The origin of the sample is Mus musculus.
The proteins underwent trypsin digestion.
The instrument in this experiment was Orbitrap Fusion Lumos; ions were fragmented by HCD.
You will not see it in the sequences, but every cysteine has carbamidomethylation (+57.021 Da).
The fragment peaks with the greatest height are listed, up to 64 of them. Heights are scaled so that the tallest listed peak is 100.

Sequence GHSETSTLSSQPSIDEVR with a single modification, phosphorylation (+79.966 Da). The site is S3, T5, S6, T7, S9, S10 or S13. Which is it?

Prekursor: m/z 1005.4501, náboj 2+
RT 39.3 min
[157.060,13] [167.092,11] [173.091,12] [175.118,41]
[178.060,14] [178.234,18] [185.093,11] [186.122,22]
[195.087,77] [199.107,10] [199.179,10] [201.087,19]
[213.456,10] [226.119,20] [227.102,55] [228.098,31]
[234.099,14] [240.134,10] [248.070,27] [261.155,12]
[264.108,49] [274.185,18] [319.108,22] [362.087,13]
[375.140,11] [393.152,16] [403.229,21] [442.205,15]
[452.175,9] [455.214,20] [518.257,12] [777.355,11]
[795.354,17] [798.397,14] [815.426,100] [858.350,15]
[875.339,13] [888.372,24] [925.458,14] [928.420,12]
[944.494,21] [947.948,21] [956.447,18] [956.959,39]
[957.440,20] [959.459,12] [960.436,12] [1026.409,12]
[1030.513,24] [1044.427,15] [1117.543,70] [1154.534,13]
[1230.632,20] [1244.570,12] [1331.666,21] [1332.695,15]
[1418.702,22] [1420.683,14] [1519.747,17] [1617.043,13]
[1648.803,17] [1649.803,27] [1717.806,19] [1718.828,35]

S3 is the modified position, so the peptide reads GHS[Phospho]ETSTLSSQPSIDEVR. Looking at b3 at 362.087, y14 at 1519.747 and y15 at 1648.803, the match is with S3, not with T5. Ion(s) y13 at 1418.702, y14 at 1519.747 and y15 at 1648.803: match for S3, no match for S6. The observation of y12 at 1331.666, y13 at 1418.702 and y14 at 1519.747 is consistent with S3 and inconsistent with T7.

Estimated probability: 99%
Interpreted peaks: {"167.092": "a2", "175.118": "y1", "185.093": "PS internal", "195.087": "b2", "226.119": "QP internal", "264.108": "b3-H3PO4", "274.185": "y2", "362.087": "b3", "393.152": "b4-H3PO4", "403.229": "y3", "518.257": "y4", "795.354": "b8-H3PO4", "798.397": "y7-NH3", "815.426": "y7", "875.339": "b8-H2O", "925.458": "y8-H2O", "956.447": "precursor-H3PO4^2", "1030.513": "y9", "1117.543": "y10", "1230.632": "y11", "1331.666": "y12", "1418.702": "y13", "1519.747": "y14", "1648.803": "y15", "1649.803": "y15 M+1", "1717.806": "y16-H3PO4"}